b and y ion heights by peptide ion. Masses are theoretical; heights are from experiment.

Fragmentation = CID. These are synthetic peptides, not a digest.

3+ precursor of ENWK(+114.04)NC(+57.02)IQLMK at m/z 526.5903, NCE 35
244.09 6 "b2"
260.15 5 "y4^2"
278.15 19 "y2"
316.69 11 "y5^2"
336.66 4 "b4^2"
391.24 34 "y3"
393.68 41 "b5^2"
396.71 25 "y6^2"
430.17 7 "b3"
453.73 100 "y7^2"
473.70 10 "b6^2"
519.30 98 "y4"
530.24 1 "b7^2"
574.80 39 "y8^2"
594.27 5 "b8^2"
632.38 65 "y5"
650.81 11 "b9^2"
667.84 44 "y9^2"
672.31 6 "b4"
716.33 11 "b10^2"
724.86 6 "y10^2"
786.35 3 "b5"
792.41 27 "y6"
906.45 25 "y7"
1059.47 1 "b7"

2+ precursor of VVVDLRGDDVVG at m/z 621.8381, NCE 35
199.14 4 "b2"
274.18 2 "y3"
298.21 2 "b3"
389.20 2 "y4"
413.24 2 "b4"
415.72 2 "y8^2"
427.74 2 "b8^2"
485.25 23 "b9^2"
504.23 3 "y5"
522.77 13 "y10^2"
526.32 9 "b5"
534.79 87 "b10^2"
561.25 7 "y6"
572.30 3 "y11^2"
584.32 100 "b11^2"
682.42 5 "b6"
717.35 3 "y7"
739.45 2 "b7"
830.44 5 "y8"
854.47 5 "b8"
945.46 8 "y9"
969.50 17 "b9"
1044.53 15 "y10"
1068.57 84 "b10"

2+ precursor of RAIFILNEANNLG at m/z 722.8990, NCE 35
341.23 2 "b3"
488.30 3 "b4"
571.82 3 "b10^2"
601.38 9 "b5"
617.29 2 "y6"
628.84 30 "b11^2"
685.38 100 "b12^2"
714.47 17 "b6"
828.51 4 "b7"
844.42 5 "y8"
957.50 6 "y9"
1028.59 4 "b9"
1104.57 2 "y10"
1142.63 3 "b10"
1256.67 2 "b11"

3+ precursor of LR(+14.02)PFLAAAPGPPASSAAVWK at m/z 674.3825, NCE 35
333.19 1 "y2"
392.25 6 "b7^2"
427.77 26 "b8^2"
476.29 3 "b9^2"
504.80 8 "b10^2"
507.27 11 "y10^2"
535.79 1 "y11^2"
553.33 3 "b11^2"
574.33 2 "y5"
584.31 100 "y12^2"
601.86 1 "b12^2"
619.83 6 "y13^2"
637.37 2 "b13^2"
641.41 2 "b5"
655.35 5 "y14^2"
661.37 3 "y6"
712.45 2 "b6"
724.41 1 "b15^2"
783.49 6 "b7"
795.44 2 "b17^2"
819.44 1 "y8"
844.98 6 "b18^2"
854.52 45 "b8"
916.49 2 "y9"
938.02 2 "b19^2"
1008.60 4 "b10"
1013.54 11 "y10"
1070.56 2 "y11"
1167.62 15 "y12"

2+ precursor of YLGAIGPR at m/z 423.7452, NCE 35
175.12 15 "y1"
272.17 5 "y2"
277.15 40 "b2"
285.67 1 "y6^2"
329.19 27 "y3"
334.18 6 "b3"
342.21 2 "y7^2"
405.21 30 "b4"
442.28 22 "y4"
513.31 4 "y5"
518.30 19 "b5"
570.34 100 "y6"
575.32 3 "b6"
672.37 2 "b7"
683.42 2 "y7"

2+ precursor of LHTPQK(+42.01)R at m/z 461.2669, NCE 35
175.12 1 "y1"
251.15 78 "b2"
352.20 42 "b3"
404.72 18 "y6^2"
449.25 1 "b4"
570.34 76 "y4"
671.38 100 "y5"
747.41 1 "b6"

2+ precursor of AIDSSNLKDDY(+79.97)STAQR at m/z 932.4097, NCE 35
300.16 1 "b3"
303.18 7 "y2"
374.21 13 "y3"
415.22 4 "b8^2"
472.74 26 "b9^2"
474.22 4 "b5"
475.26 15 "y4"
518.19 2 "y8^2"
530.25 3 "b10^2"
562.29 29 "y5"
582.24 12 "y9^2"
588.26 7 "b6"
638.78 9 "y10^2"
651.77 10 "b11^2"
695.80 15 "y11^2"
701.35 26 "b7"
739.32 20 "y12^2"
745.81 13 "b13^2"
781.32 22 "b14^2"
782.84 100 "y13^2"
805.32 78 "y6"
829.44 10 "b8"
840.35 49 "y14^2"
845.35 6 "b15^2"
896.89 34 "y15^2"
920.35 41 "y7"
944.47 13 "b9"
1035.38 94 "y8"
1059.50 44 "b10"
1163.47 61 "y9"
1276.56 29 "y10"
1302.52 11 "b11"
1389.56 11 "b12"
1390.60 13 "y11"
1490.60 8 "b13"
1561.64 11 "b14"
1689.70 11 "b15"

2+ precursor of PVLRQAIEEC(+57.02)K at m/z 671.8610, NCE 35
197.13 6 "b2"
297.69 4 "b5^2"
307.14 38 "y2"
310.21 16 "b3"
333.21 1 "b6^2"
436.19 13 "y3"
454.27 3 "b8^2"
466.31 7 "b4"
518.79 11 "b9^2"
565.23 25 "y4"
573.80 15 "y9^2"
594.37 6 "b5"
598.81 10 "b10^2"
623.33 6 "y10^2"
665.41 13 "b6"
678.31 4 "y5"
749.35 5 "y6"
778.49 59 "b7"
877.41 5 "y7"
907.54 65 "b8"
1033.51 4 "y8"
1036.58 100 "b9"
1146.59 7 "y9"
1196.61 17 "b10"

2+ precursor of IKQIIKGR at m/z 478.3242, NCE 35
175.12 18 "y1"
232.14 8 "y2"
242.19 23 "b2"
357.73 18 "y6^2"
360.24 15 "y3"
370.24 21 "b3"
421.78 54 "y7^2"
473.32 26 "y4"
586.40 41 "y5"
596.41 8 "b5"
714.46 100 "y6"
724.51 5 "b6"
781.53 3 "b7"

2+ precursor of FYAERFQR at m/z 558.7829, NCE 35
175.12 21 "y1"
303.68 100 "y4^2"
311.14 34 "b2"
368.20 4 "y5^2"
382.18 11 "b3"
403.72 23 "y6^2"
450.25 39 "y3"
471.73 1 "b7^2"
485.25 57 "y7^2"
511.22 9 "b4"
606.35 11 "y4"
667.32 17 "b5"
735.39 6 "y5"
806.43 9 "y6"
814.39 10 "b6"
942.45 60 "b7"

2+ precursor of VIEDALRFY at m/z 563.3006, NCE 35
182.08 7 "y1"
213.16 17 "b2"
329.15 43 "y2"
342.20 6 "b3"
399.23 10 "b7^2"
457.23 13 "b4"
472.76 11 "b8^2"
485.25 36 "y3"
513.77 8 "y8^2"
528.27 40 "b5"
598.33 27 "y4"
641.35 14 "b6"
669.37 10 "y5"
784.40 28 "y6"
797.45 71 "b7"
913.44 100 "y7"
944.52 36 "b8"
1026.53 3 "y8"

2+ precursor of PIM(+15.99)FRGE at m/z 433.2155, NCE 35
148.06 2 "y1"
211.14 26 "b2"
328.15 1 "y5^2"
331.18 7 "b5^2"
358.18 18 "b3"
359.69 6 "b6^2"
361.18 4 "y3"
384.69 10 "y6^2"
505.25 1 "b4"
508.25 26 "y4"
655.29 100 "y5"
768.37 14 "y6"

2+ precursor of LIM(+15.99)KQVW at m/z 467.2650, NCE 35
205.10 50 "y1"
227.18 22 "b2"
304.17 8 "y2"
354.18 5 "y5^2"
365.22 6 "b6^2"
374.21 12 "b3"
410.72 20 "y6^2"
432.22 4 "y3"
502.31 4 "b4"
560.32 13 "y4"
630.36 8 "b5"
707.35 88 "y5"
729.43 100 "b6"
820.44 3 "y6"

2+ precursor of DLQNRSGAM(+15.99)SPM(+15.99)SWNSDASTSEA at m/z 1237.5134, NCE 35
471.22 1 "b4"
494.21 2 "y5"
627.32 7 "b5"
660.79 1 "b12^2"
714.35 8 "b6"
767.31 2 "y8"
771.37 5 "b7"
842.41 21 "b8"
854.36 4 "b15^2"
897.88 2 "b16^2"
989.45 100 "b9"
990.91 39 "b18^2"
1002.41 2 "y19^2"
1034.43 2 "b19^2"
1059.43 7 "y20^2"
1067.43 5 "y10"
1076.48 9 "b10"
1084.95 7 "b20^2"
1123.46 9 "y21^2"
1154.46 10 "y11"
1173.53 3 "b11"
1180.00 3 "y22^2"
1192.99 1 "b22^2"
1320.57 7 "b12"
1485.58 59 "y14"
1632.62 9 "y15"
1703.65 1 "y16"
1707.72 5 "b15"
1760.67 5 "y17"
1847.71 3 "y18"
1980.82 5 "b18"